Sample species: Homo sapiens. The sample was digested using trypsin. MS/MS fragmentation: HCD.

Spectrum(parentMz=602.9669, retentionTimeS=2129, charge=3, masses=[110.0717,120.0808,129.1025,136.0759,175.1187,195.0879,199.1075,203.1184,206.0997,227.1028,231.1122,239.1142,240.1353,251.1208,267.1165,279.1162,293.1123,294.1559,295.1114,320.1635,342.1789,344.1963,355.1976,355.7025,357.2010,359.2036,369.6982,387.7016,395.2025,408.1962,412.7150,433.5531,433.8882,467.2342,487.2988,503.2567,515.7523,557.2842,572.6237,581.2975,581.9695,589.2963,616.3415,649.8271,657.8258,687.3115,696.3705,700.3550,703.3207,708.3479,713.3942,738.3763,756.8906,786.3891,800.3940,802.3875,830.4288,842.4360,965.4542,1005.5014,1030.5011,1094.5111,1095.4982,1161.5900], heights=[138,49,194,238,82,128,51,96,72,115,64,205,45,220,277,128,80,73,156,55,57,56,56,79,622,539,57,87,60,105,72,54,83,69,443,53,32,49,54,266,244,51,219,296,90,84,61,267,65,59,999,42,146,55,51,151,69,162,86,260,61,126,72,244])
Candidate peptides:
* M[Oxidation]FITHGVYEPEKPSR (99%)
Chemical formula: C81H123N21O24S
Calculated monoisotopic mass: 1805.8771 Da
Precursor error: +1.0 ppm
Intensity explained: 77%
Cleavages seen: 13 of 14
Organism: Homo sapiens
Stretches of unproven order: P13-S14
Interpreted peaks:
mz,ion
175.1187,y1
359.2036,y3
487.2988,y4
616.3415,y5
713.3942,y6
357.2010,y6 2+
842.4360,y7
1005.5014,y8
503.2567,y8 2+
1161.5900,y10
581.2975,y10 2+
649.8271,y11 2+
700.3550,y12 2+
467.2342,y12 3+
756.8906,y13 2+
830.4288,y14 2+
295.1114,b2
408.1962,b3
703.3207,b6
802.3875,b7
965.4542,b8
342.1789,y3-NH3
696.3705,y6-NH3
412.7150,y7-H2O 2+
231.1122,b2-CH4SO
344.1963,b3-CH4SO
1030.5011,b9-CH4SO
267.1165,a2
195.0879,int HG
199.1075,int EP-CO
227.1028,int EP
239.1142,int TH
293.1123,int YE
294.1559,int HGV
355.1976,int PEK
395.2025,int THGV
110.0717,imm(H)
120.0808,imm(F)
136.0759,imm(Y)